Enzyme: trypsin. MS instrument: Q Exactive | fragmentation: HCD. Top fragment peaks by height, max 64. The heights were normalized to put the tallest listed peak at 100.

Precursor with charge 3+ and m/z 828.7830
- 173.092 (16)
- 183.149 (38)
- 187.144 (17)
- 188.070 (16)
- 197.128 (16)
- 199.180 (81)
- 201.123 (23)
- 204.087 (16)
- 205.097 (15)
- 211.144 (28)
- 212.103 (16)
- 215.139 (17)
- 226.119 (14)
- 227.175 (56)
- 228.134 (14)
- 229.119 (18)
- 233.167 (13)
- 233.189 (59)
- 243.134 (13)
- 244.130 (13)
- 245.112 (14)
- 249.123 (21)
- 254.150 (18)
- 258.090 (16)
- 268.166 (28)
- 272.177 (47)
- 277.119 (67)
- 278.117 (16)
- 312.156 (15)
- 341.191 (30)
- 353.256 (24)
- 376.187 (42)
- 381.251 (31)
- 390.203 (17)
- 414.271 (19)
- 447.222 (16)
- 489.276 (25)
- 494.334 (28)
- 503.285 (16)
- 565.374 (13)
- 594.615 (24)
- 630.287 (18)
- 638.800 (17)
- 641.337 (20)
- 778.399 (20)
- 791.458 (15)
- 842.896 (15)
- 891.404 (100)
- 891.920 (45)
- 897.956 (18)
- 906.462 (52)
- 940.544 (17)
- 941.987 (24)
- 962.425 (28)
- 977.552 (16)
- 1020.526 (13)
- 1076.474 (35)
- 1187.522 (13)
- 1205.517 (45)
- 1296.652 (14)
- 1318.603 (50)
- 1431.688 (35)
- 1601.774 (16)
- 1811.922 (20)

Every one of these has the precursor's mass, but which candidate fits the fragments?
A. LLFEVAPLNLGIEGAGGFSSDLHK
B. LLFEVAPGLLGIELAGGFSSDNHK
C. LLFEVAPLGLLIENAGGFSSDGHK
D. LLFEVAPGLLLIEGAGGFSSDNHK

Select C (LLFEVAPLGLLIENAGGFSSDGHK).

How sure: probable
Marked peaks:
| m/z | ion |
|---|---|
| 341.191 | y3 |
| 630.287 | y6 |
| 891.404 | y9 |
| 962.425 | y10 |
| 1076.474 | y11 |
| 1205.517 | y12 |
| 1318.603 | y13 |
| 1431.688 | y14 |
| 1601.774 | y16 |
| 1811.922 | y18 |
| 906.462 | y18²⁺ |
| 941.987 | y19²⁺ |
| 227.175 | b2 |
| 503.285 | b4 |
| 940.544 | b9 |
| 1187.522 | y12-H2O |
| 897.956 | y18-NH3²⁺ |
| 199.180 | a2 |
| 268.166 | int. VAP |
| 376.187 | int. FEV |
| 381.251 | int. VAPL |
| 390.203 | int. LFE |
| 447.222 | int. FEVA |
| 494.334 | int. PLGLL |